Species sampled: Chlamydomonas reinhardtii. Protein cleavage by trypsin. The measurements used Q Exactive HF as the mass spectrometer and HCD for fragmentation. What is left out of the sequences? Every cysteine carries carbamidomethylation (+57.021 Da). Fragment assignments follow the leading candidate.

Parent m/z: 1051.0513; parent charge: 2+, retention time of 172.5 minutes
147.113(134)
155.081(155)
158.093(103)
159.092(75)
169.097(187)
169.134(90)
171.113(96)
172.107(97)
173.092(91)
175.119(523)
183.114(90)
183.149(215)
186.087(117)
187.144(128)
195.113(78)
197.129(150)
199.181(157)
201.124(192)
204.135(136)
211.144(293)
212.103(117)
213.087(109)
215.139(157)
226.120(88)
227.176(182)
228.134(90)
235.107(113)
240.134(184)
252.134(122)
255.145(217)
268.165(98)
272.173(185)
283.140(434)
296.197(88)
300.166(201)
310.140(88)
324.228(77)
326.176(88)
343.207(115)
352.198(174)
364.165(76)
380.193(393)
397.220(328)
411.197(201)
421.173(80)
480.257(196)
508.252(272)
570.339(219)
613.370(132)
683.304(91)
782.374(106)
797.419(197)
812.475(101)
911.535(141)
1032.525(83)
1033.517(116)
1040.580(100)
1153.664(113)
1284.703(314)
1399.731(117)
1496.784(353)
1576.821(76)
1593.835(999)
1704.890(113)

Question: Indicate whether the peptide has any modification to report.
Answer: No modification to report.

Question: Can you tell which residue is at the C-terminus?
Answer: R (arginine).

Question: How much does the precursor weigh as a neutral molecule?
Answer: The value is 2100.088 Da, the product of (m/z − 1.00728) and 2.

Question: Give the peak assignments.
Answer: {"internal-PG": 155.081, "y1-NH3": 158.093, "internal-AP": 169.097, "internal-VA": 171.113, "y1": 175.119, "internal-GQ": 186.087, "b2": 195.113, "internal-PD": 213.087, "internal-QP": 226.120, "internal-QV": 228.134, "b3": 252.134, "y2-NH3": 255.145, "internal-VAP": 268.165, "y2": 272.173, "internal-PGQ": 283.140, "internal-PPD": 310.140, "y3": 343.207, "a4": 352.198, "b4": 380.193, "internal-PGQQ": 411.197, "a5": 480.257, "b5": 508.252, "y5": 570.339, "internal-PPDMLE": 683.304, "y14++": 797.419, "y7": 812.475, "y8": 911.535, "y9": 1040.580, "y10": 1153.664, "y11": 1284.703, "y12": 1399.731, "y13": 1496.784, "y14-NH3": 1576.821, "y14": 1593.835, "y15-NH3": 1704.890}

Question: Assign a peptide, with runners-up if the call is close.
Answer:
* PPGQQPPDMLEVLEQVAPR 99%

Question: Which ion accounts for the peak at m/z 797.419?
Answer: The ion at m/z 797.419 is y14++, corresponding to the last 14 residues (PPDMLEVLEQVAPR), charge 2+.

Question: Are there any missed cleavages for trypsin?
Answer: No.

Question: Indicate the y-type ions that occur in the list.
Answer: y1, y2, y3, y5, y7, y8, y9, y10, y11, y12, y13 and y14.